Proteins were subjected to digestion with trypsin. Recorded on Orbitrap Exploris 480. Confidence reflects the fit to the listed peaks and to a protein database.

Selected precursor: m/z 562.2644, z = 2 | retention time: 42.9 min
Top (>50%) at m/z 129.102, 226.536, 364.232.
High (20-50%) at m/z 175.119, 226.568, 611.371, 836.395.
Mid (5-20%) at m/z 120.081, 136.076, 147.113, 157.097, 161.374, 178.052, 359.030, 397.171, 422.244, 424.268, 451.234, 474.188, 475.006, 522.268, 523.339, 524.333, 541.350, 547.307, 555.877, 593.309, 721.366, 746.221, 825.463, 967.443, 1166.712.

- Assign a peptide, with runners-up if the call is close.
  GVMDQAAFER, high

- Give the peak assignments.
  Imm-F = 120.081, a2 = 129.102, b2 = 157.097, y1 = 175.119, y3 = 451.234, y4 = 522.268, y5 = 593.309, y6 = 721.366, y7 = 836.395, y8 = 967.443

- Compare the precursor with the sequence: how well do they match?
  The expected m/z is 562.2637, making the error +1.3 ppm.

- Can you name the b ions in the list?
  b2.

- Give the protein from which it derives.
  Signal peptidase complex subunit 2 (FOMPIDRAFT_1022959, S8FV46, Fomitopsis schrenkii), residues 212 to 221.

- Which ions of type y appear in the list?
  y1, y3, y4, y5, y6, y7 and y8.